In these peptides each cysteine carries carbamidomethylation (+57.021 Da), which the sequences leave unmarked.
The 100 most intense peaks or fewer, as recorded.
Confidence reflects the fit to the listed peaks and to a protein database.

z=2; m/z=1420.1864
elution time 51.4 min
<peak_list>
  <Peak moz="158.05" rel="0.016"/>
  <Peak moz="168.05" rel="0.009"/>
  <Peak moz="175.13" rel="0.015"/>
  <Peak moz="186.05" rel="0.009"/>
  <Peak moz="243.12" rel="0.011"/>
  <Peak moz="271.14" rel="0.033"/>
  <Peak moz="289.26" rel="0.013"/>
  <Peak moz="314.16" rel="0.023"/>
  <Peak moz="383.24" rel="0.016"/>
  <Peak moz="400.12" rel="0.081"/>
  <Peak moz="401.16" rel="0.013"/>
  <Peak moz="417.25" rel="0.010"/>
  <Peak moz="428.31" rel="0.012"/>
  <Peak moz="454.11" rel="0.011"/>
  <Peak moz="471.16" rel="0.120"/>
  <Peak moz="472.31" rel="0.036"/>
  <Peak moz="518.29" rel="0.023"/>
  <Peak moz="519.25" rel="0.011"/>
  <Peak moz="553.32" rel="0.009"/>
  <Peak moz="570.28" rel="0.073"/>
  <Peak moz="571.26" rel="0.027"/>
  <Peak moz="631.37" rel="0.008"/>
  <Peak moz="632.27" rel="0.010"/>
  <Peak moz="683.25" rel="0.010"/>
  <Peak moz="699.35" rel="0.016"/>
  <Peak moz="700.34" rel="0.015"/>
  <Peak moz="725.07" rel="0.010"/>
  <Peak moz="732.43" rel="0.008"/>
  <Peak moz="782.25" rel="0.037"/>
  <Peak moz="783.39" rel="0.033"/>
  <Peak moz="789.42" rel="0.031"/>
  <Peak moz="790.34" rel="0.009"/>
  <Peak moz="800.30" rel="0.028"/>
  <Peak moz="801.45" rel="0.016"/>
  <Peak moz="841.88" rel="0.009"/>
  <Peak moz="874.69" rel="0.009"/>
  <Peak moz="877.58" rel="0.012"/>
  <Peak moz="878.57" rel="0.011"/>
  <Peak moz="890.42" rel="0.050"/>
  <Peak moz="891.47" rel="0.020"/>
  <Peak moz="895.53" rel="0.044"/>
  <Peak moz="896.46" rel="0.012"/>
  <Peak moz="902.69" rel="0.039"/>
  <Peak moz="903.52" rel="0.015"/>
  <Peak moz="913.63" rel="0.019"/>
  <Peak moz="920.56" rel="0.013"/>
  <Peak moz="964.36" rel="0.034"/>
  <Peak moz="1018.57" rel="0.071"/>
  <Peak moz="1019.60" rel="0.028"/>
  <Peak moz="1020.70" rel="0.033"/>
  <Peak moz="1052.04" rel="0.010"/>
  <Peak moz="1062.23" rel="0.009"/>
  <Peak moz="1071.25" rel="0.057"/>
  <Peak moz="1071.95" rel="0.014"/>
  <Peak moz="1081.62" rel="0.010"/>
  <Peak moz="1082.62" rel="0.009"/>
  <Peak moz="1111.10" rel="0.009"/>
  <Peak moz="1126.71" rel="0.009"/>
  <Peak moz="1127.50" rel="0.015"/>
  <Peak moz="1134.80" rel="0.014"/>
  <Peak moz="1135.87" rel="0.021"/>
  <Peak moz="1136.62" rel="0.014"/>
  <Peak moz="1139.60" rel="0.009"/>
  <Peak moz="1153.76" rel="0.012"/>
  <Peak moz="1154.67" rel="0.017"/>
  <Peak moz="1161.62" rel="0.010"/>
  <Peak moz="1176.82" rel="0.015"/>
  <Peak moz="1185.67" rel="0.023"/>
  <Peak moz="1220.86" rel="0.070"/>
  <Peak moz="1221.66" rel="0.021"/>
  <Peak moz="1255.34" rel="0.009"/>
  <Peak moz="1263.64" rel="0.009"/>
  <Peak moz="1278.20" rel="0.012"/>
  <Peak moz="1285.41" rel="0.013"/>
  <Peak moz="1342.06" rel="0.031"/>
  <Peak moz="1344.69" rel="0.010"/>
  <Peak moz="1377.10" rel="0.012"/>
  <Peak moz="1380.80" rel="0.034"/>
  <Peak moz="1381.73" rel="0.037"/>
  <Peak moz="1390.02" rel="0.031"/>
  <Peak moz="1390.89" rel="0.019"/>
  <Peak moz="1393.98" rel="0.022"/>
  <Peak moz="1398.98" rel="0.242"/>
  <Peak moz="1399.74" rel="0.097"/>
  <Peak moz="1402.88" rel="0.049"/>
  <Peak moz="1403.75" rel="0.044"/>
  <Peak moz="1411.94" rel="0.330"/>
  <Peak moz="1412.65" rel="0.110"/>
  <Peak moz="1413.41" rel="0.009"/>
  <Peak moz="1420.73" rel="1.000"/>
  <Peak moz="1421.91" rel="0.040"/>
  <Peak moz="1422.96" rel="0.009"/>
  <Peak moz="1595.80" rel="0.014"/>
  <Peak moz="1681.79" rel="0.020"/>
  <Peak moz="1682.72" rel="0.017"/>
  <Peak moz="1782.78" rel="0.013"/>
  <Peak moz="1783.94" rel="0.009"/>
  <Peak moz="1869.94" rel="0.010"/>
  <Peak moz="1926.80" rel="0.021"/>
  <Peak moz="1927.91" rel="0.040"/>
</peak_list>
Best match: [+43.0058]-NLEAVETLGSTSTICSDKTGTLTQNR
Posterior probability: 90%
Elemental formula: C114H195N35O47S
Theoretical neutral mass: 2838.3665 Da
Bond coverage: 21 of 25
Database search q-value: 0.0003
Neutral mass: 2838.358 Da
Order taken from the database: S12-I14, C15-D17
Fragment matches: y1 at 175.13; y2 at 289.26; y3 at 417.25; y4 at 518.29; y5 at 631.37; y6 at 732.43; y7 at 789.42; y8 at 890.42; y9 at 1018.57; y12 at 1380.80; y15 at 1681.79; y16 at 1782.78; y17 at 1869.94; y18 at 1926.80; y18++ at 964.36; y19++ at 1020.70; y20++ at 1071.25; y25++ at 1342.06; b2 at 271.14; b3 at 400.12; b4 at 471.16; b5 at 570.28; b6 at 699.35; b7 at 800.30; b8 at 913.63; b3-NH3 at 383.24; b4-NH3 at 454.11; b5-NH3 at 553.32; b7-H2O at 782.25; b8-H2O at 895.53; a2 at 243.12; b3 isotope at 401.16; b4 isotope at 472.31; b5 isotope at 571.26; y7 isotope at 790.34; b7 isotope at 801.45; y8 isotope at 891.47; y9 isotope at 1019.60; y15 isotope at 1682.72; y16 isotope at 1783.94

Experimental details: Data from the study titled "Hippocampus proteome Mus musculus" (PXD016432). Organism of origin: Mus musculus. For digestion, trypsin was used. Fragmentation was carried out by HCD, with Orbitrap Fusion ETD as the instrument. The fragment scans are low resolution (about ±0.5 m/z).